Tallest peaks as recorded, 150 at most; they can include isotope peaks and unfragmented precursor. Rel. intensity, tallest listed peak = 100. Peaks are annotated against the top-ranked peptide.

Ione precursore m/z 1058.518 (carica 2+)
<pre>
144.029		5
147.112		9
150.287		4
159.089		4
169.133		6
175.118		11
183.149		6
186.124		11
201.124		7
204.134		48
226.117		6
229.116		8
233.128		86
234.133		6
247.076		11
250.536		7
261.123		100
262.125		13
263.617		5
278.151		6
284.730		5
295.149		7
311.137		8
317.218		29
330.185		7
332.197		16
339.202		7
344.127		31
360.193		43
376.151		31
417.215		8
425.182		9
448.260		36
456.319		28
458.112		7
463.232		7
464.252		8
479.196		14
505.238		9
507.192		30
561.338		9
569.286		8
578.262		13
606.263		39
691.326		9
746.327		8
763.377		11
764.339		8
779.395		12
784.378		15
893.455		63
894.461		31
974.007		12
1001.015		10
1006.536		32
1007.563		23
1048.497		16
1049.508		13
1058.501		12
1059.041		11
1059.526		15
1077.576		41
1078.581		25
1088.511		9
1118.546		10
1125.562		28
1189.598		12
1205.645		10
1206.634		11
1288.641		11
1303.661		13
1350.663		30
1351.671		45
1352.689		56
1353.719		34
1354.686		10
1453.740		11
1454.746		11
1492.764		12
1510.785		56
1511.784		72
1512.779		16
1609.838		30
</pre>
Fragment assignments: y1 +K = 147.112, y2 +G = 204.134, y3 +L = 317.218, y4 +M = 448.260, y5 +I = 561.338, y9 = 893.455, y10 +L = 1006.536, y11 +A = 1077.576, y12 +Q = 1205.645, y13 +F = 1352.689, y14 +T = 1453.740, y15 +G = 1510.785, y16 +V = 1609.838, b2 +MD = 247.076, b3 +P = 344.127, b4 +Y = 507.192, b5 +V = 606.263, b7 +GT = 764.339, y2-18 = 186.124, y15-18 = 1492.764, b7-18 = 746.327, a4 = 479.196, a5 = 578.262, internal-PYV = 360.193, internal-DPY = 376.151, internal-PYVG = 417.215, y9 M+1 = 894.461, y11 M+1 = 1078.581, y14 M+1 = 1454.746, y15 M+1 = 1511.784, y15 M+2 = 1512.779
Sequence: MDPYVGTFQALGGSMIMLGK (99%)
Elemental formula: C94H150N22O27S3
Monoisotopic mass: 2115.0203 Da
Intensity explained: 52%
Cleavages seen: 15 of 19
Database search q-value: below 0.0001
Species: Bdellovibrio bacteriovorus
Stretches of unproven order: M1-D2, G12-M15

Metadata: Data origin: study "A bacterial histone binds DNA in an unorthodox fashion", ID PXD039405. Conditions of this sample: organism: Bdellovibrio bacteriovorus; material: cells; extract: whole cell extract; method: Q Exactive, HCD, 120 min gradient. Proteolytic enzyme: trypsin. The peptide ions were fragmented by HCD.